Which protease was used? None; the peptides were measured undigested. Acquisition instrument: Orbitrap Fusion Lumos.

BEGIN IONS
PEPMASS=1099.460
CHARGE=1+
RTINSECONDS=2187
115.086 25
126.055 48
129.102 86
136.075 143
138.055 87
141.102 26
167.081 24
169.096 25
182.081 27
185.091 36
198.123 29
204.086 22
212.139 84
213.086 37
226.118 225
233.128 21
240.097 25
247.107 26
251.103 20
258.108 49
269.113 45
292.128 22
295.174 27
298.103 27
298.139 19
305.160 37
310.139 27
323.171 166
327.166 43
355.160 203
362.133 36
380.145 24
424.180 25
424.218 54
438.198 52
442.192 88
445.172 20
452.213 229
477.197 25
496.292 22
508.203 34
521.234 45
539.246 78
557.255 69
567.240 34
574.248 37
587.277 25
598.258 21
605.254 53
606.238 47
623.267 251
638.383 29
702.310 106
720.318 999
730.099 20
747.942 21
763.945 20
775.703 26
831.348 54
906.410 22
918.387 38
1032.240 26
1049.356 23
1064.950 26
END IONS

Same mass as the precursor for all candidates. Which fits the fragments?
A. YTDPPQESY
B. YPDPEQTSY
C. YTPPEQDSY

Answer: A, YTDPPQESY.

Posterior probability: 0.99
Explained peaks:
y1	182.081
y2	269.113
y5	623.267
y6	720.318
b3	380.145
b4	477.197
b5	574.248
b6	702.310
b7	831.348
b8	918.387
y2-H2O	251.103
y4-H2O	508.203
y5-H2O	605.254
y5-NH3	606.238
internal DP-CO	185.091
internal PQ-CO	198.123
internal DP	213.086
internal PQ	226.118
internal QE-H2O	240.097
internal QE	258.108
internal DPP	310.139
internal PPQ	323.171
internal PQE	355.160
internal DPPQ	438.198
internal PQES	442.192
internal PPQE	452.213
internal PPQES	539.246
immonium Y	136.075